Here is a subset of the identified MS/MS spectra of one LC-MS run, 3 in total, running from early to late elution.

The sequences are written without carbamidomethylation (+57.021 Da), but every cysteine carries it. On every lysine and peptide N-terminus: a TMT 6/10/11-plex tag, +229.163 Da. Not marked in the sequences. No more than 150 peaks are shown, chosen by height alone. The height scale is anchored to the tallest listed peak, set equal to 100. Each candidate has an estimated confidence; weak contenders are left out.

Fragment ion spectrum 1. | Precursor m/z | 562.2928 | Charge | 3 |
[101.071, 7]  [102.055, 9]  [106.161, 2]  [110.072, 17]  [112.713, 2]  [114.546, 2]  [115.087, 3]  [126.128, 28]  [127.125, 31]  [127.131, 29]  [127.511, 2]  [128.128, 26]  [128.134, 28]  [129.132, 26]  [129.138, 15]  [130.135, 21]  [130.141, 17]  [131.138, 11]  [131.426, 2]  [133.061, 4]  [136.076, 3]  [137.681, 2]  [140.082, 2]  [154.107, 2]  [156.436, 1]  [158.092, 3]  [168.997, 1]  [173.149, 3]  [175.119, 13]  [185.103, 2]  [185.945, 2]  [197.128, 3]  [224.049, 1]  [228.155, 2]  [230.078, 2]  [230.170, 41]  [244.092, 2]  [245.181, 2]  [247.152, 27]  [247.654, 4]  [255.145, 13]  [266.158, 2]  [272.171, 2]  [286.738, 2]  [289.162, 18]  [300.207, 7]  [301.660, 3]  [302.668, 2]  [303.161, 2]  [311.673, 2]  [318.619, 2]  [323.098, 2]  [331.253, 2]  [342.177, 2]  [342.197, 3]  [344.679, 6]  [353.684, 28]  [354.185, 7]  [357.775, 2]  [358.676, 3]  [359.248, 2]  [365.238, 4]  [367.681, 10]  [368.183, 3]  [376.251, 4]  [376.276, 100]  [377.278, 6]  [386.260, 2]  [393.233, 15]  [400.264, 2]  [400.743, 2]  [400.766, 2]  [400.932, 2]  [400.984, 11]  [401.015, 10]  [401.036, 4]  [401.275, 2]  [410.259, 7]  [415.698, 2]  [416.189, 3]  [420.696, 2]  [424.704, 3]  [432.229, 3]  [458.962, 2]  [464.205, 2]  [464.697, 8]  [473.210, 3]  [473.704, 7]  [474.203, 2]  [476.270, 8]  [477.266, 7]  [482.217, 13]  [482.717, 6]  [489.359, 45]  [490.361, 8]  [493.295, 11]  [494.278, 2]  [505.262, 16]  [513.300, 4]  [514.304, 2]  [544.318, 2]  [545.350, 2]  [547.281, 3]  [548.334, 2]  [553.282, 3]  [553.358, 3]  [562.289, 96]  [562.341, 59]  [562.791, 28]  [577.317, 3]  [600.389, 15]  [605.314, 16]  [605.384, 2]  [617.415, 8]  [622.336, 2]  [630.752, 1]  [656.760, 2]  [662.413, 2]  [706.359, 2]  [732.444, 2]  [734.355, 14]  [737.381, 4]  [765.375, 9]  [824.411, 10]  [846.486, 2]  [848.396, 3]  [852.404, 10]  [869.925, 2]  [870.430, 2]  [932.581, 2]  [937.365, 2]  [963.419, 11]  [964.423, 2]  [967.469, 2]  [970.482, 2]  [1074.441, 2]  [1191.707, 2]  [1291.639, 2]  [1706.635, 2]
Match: VM[Oxidation]EENNIVHQAR
Estimated confidence: 0.90
Modified residues: oxidation on M2 | Error: +0.0 ppm | Cleavages seen: 5 of 11 | Residues the ladder does not order: V1-M2, N6-A11
Ion assignments: {"175.119": "y1", "476.270": "b2", "605.314": "b3", "734.355": "b4", "848.396": "b5", "158.092": "y1-NH3", "577.317": "a3", "706.359": "a4", "562.289": "precursor³⁺", "101.071": "imm. Q", "102.055": "imm. E", "110.072": "imm. H", "230.170": "whole tag", "126.128": "reporter ion", "127.125": "reporter ion", "127.131": "reporter ion", "128.128": "reporter ion", "128.134": "reporter ion", "129.132": "reporter ion", "129.138": "reporter ion", "130.135": "reporter ion", "130.141": "reporter ion", "131.138": "reporter ion"}

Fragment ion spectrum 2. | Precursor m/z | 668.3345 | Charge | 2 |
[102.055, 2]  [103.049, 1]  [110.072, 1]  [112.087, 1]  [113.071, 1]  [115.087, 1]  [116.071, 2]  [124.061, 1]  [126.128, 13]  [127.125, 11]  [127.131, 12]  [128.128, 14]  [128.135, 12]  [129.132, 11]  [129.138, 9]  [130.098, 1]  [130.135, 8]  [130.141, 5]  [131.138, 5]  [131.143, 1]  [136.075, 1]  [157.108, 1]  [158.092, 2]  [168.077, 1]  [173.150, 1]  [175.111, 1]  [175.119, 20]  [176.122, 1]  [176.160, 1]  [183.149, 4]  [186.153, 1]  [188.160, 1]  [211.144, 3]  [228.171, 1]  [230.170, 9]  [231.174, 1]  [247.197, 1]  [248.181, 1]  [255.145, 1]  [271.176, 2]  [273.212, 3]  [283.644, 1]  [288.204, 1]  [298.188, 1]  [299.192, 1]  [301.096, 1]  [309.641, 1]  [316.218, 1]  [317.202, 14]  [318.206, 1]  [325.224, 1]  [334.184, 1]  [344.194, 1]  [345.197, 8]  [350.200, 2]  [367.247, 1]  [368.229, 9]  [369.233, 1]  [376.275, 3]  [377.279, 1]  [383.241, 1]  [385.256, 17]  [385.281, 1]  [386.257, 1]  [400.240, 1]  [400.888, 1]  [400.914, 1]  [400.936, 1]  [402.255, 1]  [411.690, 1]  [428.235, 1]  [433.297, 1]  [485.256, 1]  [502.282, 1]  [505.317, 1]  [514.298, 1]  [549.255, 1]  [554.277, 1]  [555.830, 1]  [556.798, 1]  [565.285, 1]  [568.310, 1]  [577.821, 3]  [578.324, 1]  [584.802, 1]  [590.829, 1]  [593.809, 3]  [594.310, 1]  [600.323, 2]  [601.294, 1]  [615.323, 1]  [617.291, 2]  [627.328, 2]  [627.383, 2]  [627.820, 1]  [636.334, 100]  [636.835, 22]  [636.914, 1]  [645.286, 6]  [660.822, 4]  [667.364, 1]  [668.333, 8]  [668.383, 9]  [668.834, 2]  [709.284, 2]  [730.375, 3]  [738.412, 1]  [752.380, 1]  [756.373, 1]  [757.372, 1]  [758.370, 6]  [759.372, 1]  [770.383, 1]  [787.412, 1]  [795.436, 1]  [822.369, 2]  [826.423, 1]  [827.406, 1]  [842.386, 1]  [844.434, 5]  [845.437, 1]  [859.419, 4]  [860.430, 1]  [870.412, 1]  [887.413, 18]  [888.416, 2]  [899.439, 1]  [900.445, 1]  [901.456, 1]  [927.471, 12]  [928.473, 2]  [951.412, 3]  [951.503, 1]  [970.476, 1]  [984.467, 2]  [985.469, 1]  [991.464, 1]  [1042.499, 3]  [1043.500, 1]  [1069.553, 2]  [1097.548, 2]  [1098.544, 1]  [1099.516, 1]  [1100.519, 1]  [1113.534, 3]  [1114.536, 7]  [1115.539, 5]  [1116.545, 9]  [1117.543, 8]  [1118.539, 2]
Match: DM[Oxidation]GCLEPLR
Estimated confidence: 0.99
Modified residues: oxidation on M2 | Error: +1.4 ppm | Cleavages seen: 8 of 8 | Residues the ladder does not order: none
Ion assignments: {"175.119": "y1", "288.204": "y2", "385.256": "y3", "514.298": "y4", "627.383": "y5", "787.412": "y6", "844.434": "y7", "991.464": "y8", "345.197": "b1", "549.255": "b3", "709.284": "b4", "822.369": "b5", "951.412": "b6", "157.108": "y1-H2O", "158.092": "y1-NH3", "271.176": "y2-NH3", "367.247": "y3-H2O", "368.229": "y3-NH3", "770.383": "y6-NH3", "826.423": "y7-H2O", "827.406": "y7-NH3", "927.471": "y8-CH4SO", "428.235": "b2-CH4SO", "485.256": "b3-CH4SO", "645.286": "b4-CH4SO", "758.370": "b5-CH4SO", "887.413": "b6-CH4SO", "984.467": "b7-CH4SO", "1097.548": "b8-CH4SO", "317.202": "a1", "636.334": "precursor-CH4SO²⁺", "668.333": "precursor²⁺", "102.055": "imm. E", "112.087": "imm. R-NH3", "230.170": "whole tag", "126.128": "reporter ion", "127.125": "reporter ion", "127.131": "reporter ion", "128.128": "reporter ion", "128.135": "reporter ion", "129.132": "reporter ion", "129.138": "reporter ion", "130.135": "reporter ion", "130.141": "reporter ion", "131.138": "reporter ion", "131.143": "reporter ion", "176.122": "y1 13C", "231.174": "whole tag 13C", "318.206": "a1 13C", "369.233": "y3-NH3 13C", "386.257": "y3 13C", "636.835": "precursor-CH4SO²⁺ 13C", "668.834": "precursor²⁺ 13C", "759.372": "b5-CH4SO 13C", "845.437": "y7 13C", "888.416": "b6-CH4SO 13C", "928.473": "y8-CH4SO 13C", "985.469": "b7-CH4SO 13C", "1098.544": "b8-CH4SO 13C"}

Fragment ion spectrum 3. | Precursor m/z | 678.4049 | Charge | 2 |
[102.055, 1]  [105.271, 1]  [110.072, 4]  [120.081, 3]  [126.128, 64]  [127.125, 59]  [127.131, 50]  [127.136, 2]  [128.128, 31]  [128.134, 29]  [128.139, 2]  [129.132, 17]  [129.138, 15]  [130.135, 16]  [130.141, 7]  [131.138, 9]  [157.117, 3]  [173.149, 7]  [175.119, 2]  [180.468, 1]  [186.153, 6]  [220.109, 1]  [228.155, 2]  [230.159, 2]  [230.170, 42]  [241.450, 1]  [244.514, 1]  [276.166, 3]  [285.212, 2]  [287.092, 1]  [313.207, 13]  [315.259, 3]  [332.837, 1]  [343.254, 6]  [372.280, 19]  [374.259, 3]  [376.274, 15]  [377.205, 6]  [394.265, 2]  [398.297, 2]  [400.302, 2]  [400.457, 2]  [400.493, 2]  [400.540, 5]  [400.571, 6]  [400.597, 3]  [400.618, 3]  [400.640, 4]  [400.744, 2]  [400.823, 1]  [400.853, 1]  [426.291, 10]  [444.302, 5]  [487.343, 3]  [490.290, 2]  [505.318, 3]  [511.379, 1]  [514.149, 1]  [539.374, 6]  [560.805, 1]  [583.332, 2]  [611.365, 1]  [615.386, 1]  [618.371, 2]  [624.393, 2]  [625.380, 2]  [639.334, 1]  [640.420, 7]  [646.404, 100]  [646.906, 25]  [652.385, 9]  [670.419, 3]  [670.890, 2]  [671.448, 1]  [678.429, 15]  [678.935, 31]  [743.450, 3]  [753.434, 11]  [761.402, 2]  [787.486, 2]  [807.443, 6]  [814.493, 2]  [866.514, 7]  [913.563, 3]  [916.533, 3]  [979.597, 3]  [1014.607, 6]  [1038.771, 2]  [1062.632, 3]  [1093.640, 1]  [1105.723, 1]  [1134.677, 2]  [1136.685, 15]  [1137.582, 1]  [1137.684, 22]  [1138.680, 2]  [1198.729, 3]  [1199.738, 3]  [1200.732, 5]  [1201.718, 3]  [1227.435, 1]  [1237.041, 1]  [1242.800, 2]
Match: M[Oxidation]ILTFEK
Estimated confidence: 0.90
Modified residues: oxidation on M1 | Error: +1.2 ppm | Cleavages seen: 6 of 6 | Residues the ladder does not order: none
Ion assignments: {"376.274": "y1", "505.318": "y2", "652.385": "y3", "753.434": "y4", "866.514": "y5", "979.597": "y6", "377.205": "b1", "490.290": "b2", "426.291": "b2-CH4SO", "539.374": "b3-CH4SO", "640.420": "b4-CH4SO", "787.486": "b5-CH4SO", "916.533": "b6-CH4SO", "646.404": "precursor-CH4SO²⁺", "102.055": "imm. E", "120.081": "imm. F", "230.170": "whole tag", "126.128": "reporter ion", "127.125": "reporter ion", "127.131": "reporter ion", "127.136": "reporter ion", "128.128": "reporter ion", "128.134": "reporter ion", "128.139": "reporter ion", "129.132": "reporter ion", "129.138": "reporter ion", "130.135": "reporter ion", "130.141": "reporter ion", "131.138": "reporter ion", "646.906": "precursor-CH4SO²⁺ 13C"}

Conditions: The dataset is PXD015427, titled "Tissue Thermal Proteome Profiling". Source organism: Rattus norvegicus. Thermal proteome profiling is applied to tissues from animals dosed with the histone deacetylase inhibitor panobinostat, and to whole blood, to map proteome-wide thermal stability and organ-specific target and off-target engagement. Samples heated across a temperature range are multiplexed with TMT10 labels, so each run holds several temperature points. Peptides were produced with trypsin as the protease. Instrument: Q Exactive; fragmentation: HCD.